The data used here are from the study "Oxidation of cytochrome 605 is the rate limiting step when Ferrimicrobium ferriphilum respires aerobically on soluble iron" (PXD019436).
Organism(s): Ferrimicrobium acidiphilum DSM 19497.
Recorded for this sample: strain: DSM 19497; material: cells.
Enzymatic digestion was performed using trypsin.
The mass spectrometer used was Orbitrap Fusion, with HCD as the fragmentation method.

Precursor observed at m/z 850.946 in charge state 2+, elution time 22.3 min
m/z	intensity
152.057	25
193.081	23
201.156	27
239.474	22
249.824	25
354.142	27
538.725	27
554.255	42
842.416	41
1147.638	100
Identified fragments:
- 1147.638: y10
- 554.255: b5
- 842.416: prec-NH3++
- 354.142: internal-THD
Proposed peptide: SITHDPHNQLQALAR - toss-up
Observed mass: 1699.877 Da